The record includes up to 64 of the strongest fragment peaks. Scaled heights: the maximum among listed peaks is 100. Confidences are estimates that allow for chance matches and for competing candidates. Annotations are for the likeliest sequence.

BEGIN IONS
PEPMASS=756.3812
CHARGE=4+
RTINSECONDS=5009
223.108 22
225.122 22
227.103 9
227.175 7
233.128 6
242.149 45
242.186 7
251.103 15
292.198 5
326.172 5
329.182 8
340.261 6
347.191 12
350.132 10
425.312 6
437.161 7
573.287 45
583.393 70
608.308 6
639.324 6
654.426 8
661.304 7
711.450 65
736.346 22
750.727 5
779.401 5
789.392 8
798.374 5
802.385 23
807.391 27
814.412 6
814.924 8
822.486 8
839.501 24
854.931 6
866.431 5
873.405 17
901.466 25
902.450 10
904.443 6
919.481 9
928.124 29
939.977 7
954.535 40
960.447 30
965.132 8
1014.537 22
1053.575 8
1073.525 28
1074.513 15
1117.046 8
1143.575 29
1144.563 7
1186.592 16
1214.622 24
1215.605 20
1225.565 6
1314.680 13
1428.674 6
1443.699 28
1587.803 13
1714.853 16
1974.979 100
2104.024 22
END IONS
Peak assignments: 1974.98 (y17) | 242.15 (b2) | 573.29 (y5) | 960.45 (y8) | 1443.70 (y12) | 1073.53 (y9) | 901.47 (b8-H2O) | 225.12 (b2-NH3) | 2104.02 (y18) | 223.11 (int SY-CO) | 736.35 (y6) | 873.41 (y7) | 1186.59 (y10) | 1714.85 (y15) | 251.10 (int SY) | 1314.68 (y11) | 347.19 (y3) | 902.45 (b8-NH3) | 350.13 (int YAD) | 919.48 (b8) | 227.10 (int EP) | 329.18 (b3) | 227.18 (int IL) | 242.19 (int LK) | 814.41 (y14++) | 854.93 (b15++)
Best candidate: LQSYADLKEPYSAIEQILSHYPEAEK (prob. 99%)
Modifications: none; Formula: C137H208N32O45; Theoretical neutral mass: 3021.4971 Da; Error: -0.5 ppm; Explained intensity: 49%; Bonds covered: 15 of 25; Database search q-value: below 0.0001; Taxon: Sordaria macrospora; Stretches of unproven order: L1-Q2, Y4-K8, P10-Y11, A13-I14, P22-E23, A24-K26

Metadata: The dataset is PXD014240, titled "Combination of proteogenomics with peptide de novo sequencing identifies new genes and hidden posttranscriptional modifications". The sample comes from Sordaria macrospora. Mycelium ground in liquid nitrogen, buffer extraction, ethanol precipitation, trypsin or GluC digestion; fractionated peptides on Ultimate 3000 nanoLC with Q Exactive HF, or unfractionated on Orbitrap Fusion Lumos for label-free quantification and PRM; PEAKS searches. Sample details: strain: R19027 (wild type); genotype: wild type; genome: PRJNA391581; material: mycelium; time: 7 days; medium: BMM liquid medium; method: trypsin digestion, pH 8. Cleavage enzyme: trypsin.